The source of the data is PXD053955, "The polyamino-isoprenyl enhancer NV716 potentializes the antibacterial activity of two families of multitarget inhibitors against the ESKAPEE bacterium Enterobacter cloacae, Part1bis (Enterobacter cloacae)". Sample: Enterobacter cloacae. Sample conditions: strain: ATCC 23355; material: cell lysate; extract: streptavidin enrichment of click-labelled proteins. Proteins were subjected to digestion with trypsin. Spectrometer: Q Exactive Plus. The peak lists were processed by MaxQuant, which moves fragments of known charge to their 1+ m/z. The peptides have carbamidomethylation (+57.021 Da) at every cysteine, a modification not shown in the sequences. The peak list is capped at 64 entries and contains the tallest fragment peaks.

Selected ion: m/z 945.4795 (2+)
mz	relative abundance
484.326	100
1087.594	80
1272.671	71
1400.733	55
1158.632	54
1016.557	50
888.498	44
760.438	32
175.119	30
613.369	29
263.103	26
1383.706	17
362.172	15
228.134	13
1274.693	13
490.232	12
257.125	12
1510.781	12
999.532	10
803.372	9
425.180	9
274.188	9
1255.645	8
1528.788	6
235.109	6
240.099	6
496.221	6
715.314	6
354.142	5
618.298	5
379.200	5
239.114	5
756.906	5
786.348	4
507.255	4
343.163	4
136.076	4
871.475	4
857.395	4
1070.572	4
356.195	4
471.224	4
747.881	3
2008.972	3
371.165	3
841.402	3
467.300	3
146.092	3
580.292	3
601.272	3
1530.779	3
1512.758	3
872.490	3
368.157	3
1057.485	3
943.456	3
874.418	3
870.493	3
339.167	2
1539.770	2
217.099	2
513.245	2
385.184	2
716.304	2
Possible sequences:
#1 FDVQQNAAQQFEPIVR [0.99]
PTMs: none; Formula: C84H128N24O26; Precursor error: +0.7 ppm; Explained intensity: 86%; Bonds covered: 13 of 15; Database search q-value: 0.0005; Protein: DNA gyrase subunit B (gyrB, A0A4Q2E7T0); Location: 649-664; Measured neutral mass: 1888.944 Da
Explained peaks: 175.119 is y1+, 228.134 is internal VQ, 235.109 is a2+, 257.125 is internal QQ, 263.103 is b2+, 274.188 is y2+, 343.163 is internal DVQ, 356.195 is internal VQQ, 362.172 is b3+, 371.165 is internal QQN, 385.184 is internal QNAA, 467.300 is y4-NH3+, 471.224 is internal DVQQ, 484.326 is y4+, 490.232 is b4+, 613.369 is y5+, 715.314 is b6-NH3+, 760.438 is y6+, 786.348 is b7-NH3+, 803.372 is b7+, 870.493 is y7-H2O+, 871.475 is y7-NH3+, 872.490 is y7-NH3+ isotope, 888.498 is y7+, 999.532 is y8-NH3+, 1016.557 is y8+, 1070.572 is y9-NH3+, 1087.594 is y9+, 1158.632 is y10+, 1255.645 is y11-NH3+, 1272.671 is y11+, 1383.706 is y12-NH3+, 1400.733 is y12+, 1510.781 is y13-H2O+, 1528.788 is y13+